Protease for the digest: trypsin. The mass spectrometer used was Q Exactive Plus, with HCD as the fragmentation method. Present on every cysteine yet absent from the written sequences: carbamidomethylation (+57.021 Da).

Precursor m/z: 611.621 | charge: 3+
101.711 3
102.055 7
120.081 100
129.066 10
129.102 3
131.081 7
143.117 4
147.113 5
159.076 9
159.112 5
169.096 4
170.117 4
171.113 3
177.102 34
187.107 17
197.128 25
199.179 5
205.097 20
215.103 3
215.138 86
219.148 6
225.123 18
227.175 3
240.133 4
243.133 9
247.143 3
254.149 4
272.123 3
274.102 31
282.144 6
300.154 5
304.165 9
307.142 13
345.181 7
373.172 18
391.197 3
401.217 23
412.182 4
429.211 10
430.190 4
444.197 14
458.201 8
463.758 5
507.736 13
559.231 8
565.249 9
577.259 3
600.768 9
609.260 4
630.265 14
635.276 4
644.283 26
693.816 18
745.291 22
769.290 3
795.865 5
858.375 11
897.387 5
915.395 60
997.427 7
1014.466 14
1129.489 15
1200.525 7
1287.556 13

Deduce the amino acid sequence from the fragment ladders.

The precursor ion at m/z 611.621 carries charge 3+, so its neutral mass is 1831.841 Da.

y series (read from the C-terminus; start 19.018, water plus a proton):
y1 147.113: +128.095 = K
y2 307.142: +160.029 = C(+57.02)
y3 444.197: +137.055 = H
y4 559.231: +115.034 = D
y5 630.265: +71.034 = A
y6 745.291: +115.026 = D
y7 858.375: +113.084 = L/I
y8 915.395: +57.020 = G
y9 1014.466: +99.071 = V
y10 1129.489: +115.023 = D
y11 1200.525: +71.036 = A
y12 1287.556: +87.031 = S
Remaining mass between the last y ion and MH+: 545.29 = unidentified residues

With a proton (1.007) as the starting point, the b ladder from the N-terminus reads:
b2 243.133: +242.126 = a gap (could be E + L/I, or K + N, in either order)
b3 300.154: +57.021 = G

From b 300.154, y 1287.556 and the neutral mass: 246.15 = a gap (could be F + V, in either order)

Combined: {242.126}G{246.15}SADVGLDADHCK. These steps give only the mass of each gap. Leu and Ile weigh the same, so both are written L.

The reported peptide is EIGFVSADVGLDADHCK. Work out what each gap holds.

EI weighs 242.127, for the gap of 242.126.
FV weighs 246.137, for the gap of 246.15.
Whole peptide: calculated 1831.841 Da, measured 1831.841.

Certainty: 99%
Assigned peaks: a1 at 102.06, immonium F at 120.08, y1-H2O at 129.10, int. SA-CO at 131.08, int. IG-CO at 143.12, y1 at 147.11, int. SA at 159.08, int. VS-CO at 159.11, int. VS-H2O at 169.10, int. IG at 171.11, int. GF-CO at 177.10, int. VS at 187.11, int. GF at 205.10, int. DV at 215.10, a2 at 215.14, int. FV-CO at 219.15, b2-H2O at 225.12, b2 at 243.13, int. FV at 247.14, int. DVG at 272.12, int. SAD at 274.10, b3-H2O at 282.14, b3 at 300.15, int. GFV at 304.17, y2 at 307.14, int. VSAD at 373.17, int. GFVS at 391.20, b4-H2O at 429.21, y3 at 444.20, y8++ at 458.20, y9++ at 507.74, y4 at 559.23, y10++ at 565.25, y11++ at 600.77, y5 at 630.27, y12-H2O++ at 635.28, y12++ at 644.28, y13++ at 693.82, y6 at 745.29, y15++ at 795.87, y7 at 858.38, y8-H2O at 897.39, y8 at 915.40, y9 at 1014.47, y10 at 1129.49, y11 at 1200.53, y12 at 1287.56